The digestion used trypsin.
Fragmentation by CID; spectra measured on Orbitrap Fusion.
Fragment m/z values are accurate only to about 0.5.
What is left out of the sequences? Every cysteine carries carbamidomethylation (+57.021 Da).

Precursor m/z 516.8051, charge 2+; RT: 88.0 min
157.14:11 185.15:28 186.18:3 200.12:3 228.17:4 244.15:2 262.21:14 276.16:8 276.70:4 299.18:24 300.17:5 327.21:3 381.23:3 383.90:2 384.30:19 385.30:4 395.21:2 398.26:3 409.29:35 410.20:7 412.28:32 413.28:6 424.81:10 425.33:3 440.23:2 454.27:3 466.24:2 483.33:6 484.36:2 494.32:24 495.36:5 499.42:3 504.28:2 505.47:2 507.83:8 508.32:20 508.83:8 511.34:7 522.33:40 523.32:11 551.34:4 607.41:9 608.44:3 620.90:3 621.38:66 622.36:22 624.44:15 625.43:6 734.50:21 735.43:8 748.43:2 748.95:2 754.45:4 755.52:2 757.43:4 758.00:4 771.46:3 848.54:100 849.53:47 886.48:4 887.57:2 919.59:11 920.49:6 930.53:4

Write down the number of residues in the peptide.
The peptide has 9 residues.

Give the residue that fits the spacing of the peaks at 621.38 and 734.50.
Here the gap is 113.12, a match for leucine or isoleucine (L/I) with its residue mass of 113.08.

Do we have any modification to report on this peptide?
No, none.

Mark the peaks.
157.14 (a2) | 185.15 (b2) | 244.15 (y2-H2O) | 262.21 (y2) | 299.18 (b3) | 384.30 (a4) | 395.21 (b4-NH3) | 409.29 (y3) | 410.20 (y3 13C) | 412.28 (b4) | 413.28 (b4 13C) | 424.81 (y7++) | 483.33 (a5) | 494.32 (b5-NH3) | 495.36 (b5-NH3 13C) | 504.28 (y4-H2O) | 507.83 (prec-H2O++) | 511.34 (b5) | 522.33 (y4) | 523.32 (y4 13C) | 607.41 (b6-NH3) | 608.44 (b6-NH3 13C) | 621.38 (y5) | 622.36 (y5 13C) | 624.44 (b6) | 625.43 (b6 13C) | 734.50 (y6) | 735.43 (y6 13C) | 754.45 (b7-NH3) | 755.52 (b7-NH3 13C) | 771.46 (b7) | 848.54 (y7) | 849.53 (y7 13C) | 886.48 (b8) | 887.57 (b8 13C) | 919.59 (y8) | 920.49 (y8 13C)

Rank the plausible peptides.
LANLVLFDK, probability 99%

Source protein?
40S ribosomal protein S25 (AB1Y20_011344, A0AB34IMA9), residues 68 to 76.

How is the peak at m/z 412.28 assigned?
The ion b4 accounts for m/z 412.28: the first 4 residues (LANL), charge 1+.

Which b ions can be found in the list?
b2, b3, b4, b5, b6, b7 and b8.